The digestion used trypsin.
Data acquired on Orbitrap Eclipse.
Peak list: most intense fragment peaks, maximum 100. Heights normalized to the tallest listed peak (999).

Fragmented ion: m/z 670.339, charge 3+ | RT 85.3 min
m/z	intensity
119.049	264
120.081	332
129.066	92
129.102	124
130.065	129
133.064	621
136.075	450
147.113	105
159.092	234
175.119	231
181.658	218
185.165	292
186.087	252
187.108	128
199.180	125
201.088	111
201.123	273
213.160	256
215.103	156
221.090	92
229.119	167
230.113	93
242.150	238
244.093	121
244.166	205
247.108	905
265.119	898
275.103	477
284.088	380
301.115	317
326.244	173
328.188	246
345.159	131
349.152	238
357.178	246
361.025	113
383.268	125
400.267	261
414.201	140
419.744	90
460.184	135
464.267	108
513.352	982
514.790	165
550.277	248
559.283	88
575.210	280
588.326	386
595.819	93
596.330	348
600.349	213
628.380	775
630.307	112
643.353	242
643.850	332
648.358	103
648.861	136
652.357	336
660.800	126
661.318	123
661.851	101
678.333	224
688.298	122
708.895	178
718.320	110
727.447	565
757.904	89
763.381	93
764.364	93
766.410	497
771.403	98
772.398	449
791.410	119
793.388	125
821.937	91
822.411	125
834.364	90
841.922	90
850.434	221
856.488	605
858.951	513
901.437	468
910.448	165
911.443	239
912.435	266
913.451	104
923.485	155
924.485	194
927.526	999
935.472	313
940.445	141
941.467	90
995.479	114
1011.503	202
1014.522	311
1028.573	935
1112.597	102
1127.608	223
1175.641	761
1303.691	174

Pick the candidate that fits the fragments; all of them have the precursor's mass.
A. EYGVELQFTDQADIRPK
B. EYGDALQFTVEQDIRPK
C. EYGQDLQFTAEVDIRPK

Select C (EYGQDLQFTAEVDIRPK).

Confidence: 99%
Matched peaks:
m/z 120.081: imm(F)
m/z 129.102: y1-H2O
m/z 136.075: imm(Y)
m/z 147.113: y1
m/z 186.087: GQ internal
m/z 187.108: VD-CO internal
m/z 201.088: AE internal
m/z 201.123: DL-CO internal
m/z 215.103: VD internal
m/z 221.090: YG internal
m/z 229.119: DL internal
m/z 242.150: LQ internal
m/z 244.093: QD internal
m/z 244.166: y2
m/z 265.119: a2
m/z 275.103: b2-H2O
m/z 301.115: GQD internal
m/z 328.188: VDI internal
m/z 349.152: YGQ internal
m/z 357.178: QDL internal
m/z 400.267: y3
m/z 414.201: GQDL internal
m/z 419.744: y7-H2O(2+)
m/z 460.184: b4-H2O
m/z 464.267: y8(2+)
m/z 513.352: y4
m/z 514.790: y9(2+)
m/z 575.210: b5-H2O
m/z 588.326: y10(2+)
m/z 628.380: y5
m/z 643.353: y11-H2O(2+)
m/z 643.850: y11-H2O(2+) M+1
m/z 652.357: y11(2+)
m/z 688.298: b6-H2O
m/z 708.895: y12(2+)
m/z 727.447: y6
m/z 766.410: y13(2+)
m/z 834.364: b7
m/z 850.434: y15-NH3(2+)
m/z 856.488: y7
m/z 858.951: y15(2+)
m/z 927.526: y8
m/z 1028.573: y9
m/z 1175.641: y10
m/z 1303.691: y11